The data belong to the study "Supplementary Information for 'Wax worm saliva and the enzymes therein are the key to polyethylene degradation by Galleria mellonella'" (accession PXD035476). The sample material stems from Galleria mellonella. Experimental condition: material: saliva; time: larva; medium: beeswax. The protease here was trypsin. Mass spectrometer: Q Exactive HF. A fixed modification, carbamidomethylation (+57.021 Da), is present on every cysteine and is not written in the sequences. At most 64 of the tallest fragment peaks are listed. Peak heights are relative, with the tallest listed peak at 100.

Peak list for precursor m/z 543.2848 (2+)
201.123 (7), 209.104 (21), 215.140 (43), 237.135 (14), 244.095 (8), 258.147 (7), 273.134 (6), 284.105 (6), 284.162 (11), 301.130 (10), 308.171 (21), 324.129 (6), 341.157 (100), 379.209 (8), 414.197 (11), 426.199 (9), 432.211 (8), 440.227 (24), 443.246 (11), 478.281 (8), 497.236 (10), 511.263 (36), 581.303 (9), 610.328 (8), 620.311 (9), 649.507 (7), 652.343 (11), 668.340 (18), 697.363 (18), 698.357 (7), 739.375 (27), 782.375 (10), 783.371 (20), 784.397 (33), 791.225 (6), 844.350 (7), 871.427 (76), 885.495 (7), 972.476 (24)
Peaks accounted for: 341.157 = y3+, 440.227 = y4+, 511.263 = y5+, 610.328 = y6+, 697.363 = y7+, 784.397 = y8+, 871.427 = y9+, 972.476 = y10+, 215.140 = b2+, 324.129 = y3-NH3+, 284.162 = b3-H2O+, 209.104 = internal HA, 237.135 = internal VH, 258.147 = internal SVA, 308.171 = internal AVH, 379.209 = internal AVHA
Candidate peptides:
1. ITSSSVAVHAN, almost certain, 99%
Precursor mass error: +3.5 ppm
Matched intensity: 67%
Cleavages seen: 8 of 10
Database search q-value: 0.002
Protein: Collagenase-like (LOC113519300, A0ABM3N6K4)
Residues: 121-131
Specificity: one end was not made by the enzyme
Order not shown by the fragments: H9-N11